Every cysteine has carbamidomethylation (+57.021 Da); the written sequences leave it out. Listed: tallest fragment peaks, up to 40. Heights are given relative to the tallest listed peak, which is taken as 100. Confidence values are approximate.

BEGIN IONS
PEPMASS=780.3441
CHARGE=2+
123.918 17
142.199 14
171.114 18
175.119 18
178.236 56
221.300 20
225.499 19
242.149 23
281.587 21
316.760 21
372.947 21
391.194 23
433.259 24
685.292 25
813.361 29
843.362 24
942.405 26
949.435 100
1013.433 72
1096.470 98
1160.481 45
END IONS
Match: SALQM(+15.99)AEQFM(+15.99)SER 99%
Modifications: oxidation on M5 and oxidation on M10
Formula: C63H102N18O24S2
Calculated mass: 1558.6756 Da
Precursor error: -1.2 ppm
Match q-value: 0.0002
Source protein: N-alpha-acetyltransferase 16, NatA auxiliary subunit-like (LOC113500220, A0A7E5W959)
Position in protein: 162-174
Organism: Trichoplusia ni
Observed mass: 1558.674 Da
Order not shown by the fragments: S1-Q4, F9-M10, S11-E12
Annotated peaks: [(175.119, "y1"), (391.194, "y3"), (685.292, "y5"), (813.361, "y6"), (942.405, "y7"), (949.435, "y8-64"), (1013.433, "y8"), (1096.470, "y9-64"), (1160.481, "y9")]

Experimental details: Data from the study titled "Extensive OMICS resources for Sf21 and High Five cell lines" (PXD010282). The study's record names Spodoptera frugiperda and Trichoplusia ni. Recorded for this sample: strain: High Five; material: cells; extract: tryptic peptides, high pH reversed-phase prefractionated; method: MaxQuant Andromeda peak list, HCD FTMS. Proteins were digested with trypsin. Fragment peaks have been charge-reduced to 1+ wherever their charge could be determined.